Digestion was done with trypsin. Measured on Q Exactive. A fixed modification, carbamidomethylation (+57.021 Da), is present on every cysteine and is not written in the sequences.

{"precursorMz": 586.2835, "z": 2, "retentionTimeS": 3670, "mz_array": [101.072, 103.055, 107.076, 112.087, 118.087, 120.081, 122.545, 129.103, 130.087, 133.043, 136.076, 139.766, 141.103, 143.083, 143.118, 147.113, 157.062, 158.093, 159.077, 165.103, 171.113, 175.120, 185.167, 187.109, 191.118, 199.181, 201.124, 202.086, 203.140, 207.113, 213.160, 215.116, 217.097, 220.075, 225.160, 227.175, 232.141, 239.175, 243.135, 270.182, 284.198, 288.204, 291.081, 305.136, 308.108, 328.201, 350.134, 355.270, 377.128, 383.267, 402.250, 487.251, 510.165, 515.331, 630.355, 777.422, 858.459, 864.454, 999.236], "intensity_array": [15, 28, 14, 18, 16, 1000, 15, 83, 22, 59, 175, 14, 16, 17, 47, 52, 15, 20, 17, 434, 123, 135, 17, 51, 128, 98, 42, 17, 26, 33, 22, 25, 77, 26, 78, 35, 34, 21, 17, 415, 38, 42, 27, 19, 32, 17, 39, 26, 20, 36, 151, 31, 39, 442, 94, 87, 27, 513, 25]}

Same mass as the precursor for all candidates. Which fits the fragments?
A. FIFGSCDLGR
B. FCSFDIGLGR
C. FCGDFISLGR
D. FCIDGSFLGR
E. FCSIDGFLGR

Answer: B
In terms of matched b and y ions, the counts are 2 for A, 8 for B, 4 for C, 4 for D and 5 for E.

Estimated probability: 0.99
Peak assignments: [(112.087, "Imm-R-NH3"), (120.081, "Imm-F"), (133.043, "Imm-C(cam)"), (143.118, "IG-CO internal"), (158.093, "y1-NH3"), (171.113, "IG internal"), (175.120, "y1"), (215.116, "y2-NH3"), (232.141, "y2"), (284.198, "IGL internal"), (308.108, "b2"), (328.201, "y3-NH3"), (350.134, "SFD internal"), (377.128, "b3-H2O"), (402.250, "y4"), (510.165, "CSFD internal"), (515.331, "y5"), (630.355, "y6"), (777.422, "y7"), (864.454, "y8")]